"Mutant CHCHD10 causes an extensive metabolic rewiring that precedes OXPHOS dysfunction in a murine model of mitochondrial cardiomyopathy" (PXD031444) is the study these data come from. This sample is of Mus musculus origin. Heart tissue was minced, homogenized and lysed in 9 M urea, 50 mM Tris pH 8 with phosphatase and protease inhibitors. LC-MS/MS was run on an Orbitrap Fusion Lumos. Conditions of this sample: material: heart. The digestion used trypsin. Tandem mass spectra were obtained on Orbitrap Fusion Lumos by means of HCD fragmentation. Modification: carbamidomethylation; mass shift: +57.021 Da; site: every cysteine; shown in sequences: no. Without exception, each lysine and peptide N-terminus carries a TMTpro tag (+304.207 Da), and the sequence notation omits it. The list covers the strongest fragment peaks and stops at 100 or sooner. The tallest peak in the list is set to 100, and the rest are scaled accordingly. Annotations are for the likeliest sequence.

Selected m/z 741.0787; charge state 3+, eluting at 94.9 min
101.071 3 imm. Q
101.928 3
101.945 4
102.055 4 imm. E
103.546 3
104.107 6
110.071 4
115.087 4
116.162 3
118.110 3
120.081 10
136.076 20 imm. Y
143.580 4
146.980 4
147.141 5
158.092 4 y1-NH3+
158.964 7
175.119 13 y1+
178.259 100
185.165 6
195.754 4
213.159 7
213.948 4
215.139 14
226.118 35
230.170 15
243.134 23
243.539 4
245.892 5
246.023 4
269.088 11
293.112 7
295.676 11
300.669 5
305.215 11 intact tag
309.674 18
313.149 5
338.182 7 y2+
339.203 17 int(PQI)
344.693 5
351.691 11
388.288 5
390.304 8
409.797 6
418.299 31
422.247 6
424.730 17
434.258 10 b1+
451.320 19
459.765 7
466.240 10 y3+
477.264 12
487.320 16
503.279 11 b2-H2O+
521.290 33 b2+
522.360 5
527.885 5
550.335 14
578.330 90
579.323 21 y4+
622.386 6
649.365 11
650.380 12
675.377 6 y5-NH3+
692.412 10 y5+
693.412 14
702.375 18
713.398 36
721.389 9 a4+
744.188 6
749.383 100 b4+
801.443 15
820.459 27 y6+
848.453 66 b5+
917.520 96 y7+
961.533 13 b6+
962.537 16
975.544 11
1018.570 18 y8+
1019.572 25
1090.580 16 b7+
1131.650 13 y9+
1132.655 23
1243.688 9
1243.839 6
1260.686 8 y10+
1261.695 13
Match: ESPMVLELTPQIIQYR 0.99
Formula: C94[13C]7H166N22[15N]2O29S
Calculated monoisotopic mass: 2220.2149 Da
Share of listed intensity explained: 40%
Bonds covered: 14 of 15
Taxon: Mus musculus
Observed mass: 2220.214 Da